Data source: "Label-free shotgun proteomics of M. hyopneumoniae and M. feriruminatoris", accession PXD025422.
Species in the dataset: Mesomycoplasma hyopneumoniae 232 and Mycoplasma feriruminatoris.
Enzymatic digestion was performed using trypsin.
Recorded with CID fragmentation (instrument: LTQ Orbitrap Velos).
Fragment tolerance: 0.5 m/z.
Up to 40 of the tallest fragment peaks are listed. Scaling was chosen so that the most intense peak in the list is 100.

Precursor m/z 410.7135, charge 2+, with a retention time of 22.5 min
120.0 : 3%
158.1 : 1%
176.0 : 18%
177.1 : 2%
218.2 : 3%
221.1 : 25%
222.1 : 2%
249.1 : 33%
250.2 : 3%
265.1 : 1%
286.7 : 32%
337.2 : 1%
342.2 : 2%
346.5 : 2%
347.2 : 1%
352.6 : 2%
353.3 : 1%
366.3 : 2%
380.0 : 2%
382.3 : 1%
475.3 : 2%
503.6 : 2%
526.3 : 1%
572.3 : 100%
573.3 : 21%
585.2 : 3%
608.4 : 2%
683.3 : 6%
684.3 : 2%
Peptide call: FTPQEAK
Match probability: 0.99
Alternatives: n/a
Calculated monoisotopic mass: 819.4127 Da | Precursor error: -0.3 ppm | Intensity explained: 79% | Bond coverage: 3 of 6 | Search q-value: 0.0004 | Measured neutral mass: 819.412 Da
Assignments:
y2	218.2
y3	347.2
y5	572.3
y5++	286.7
b2	249.1
b5-H2O	585.2
a2	221.1
y5 isotope	573.3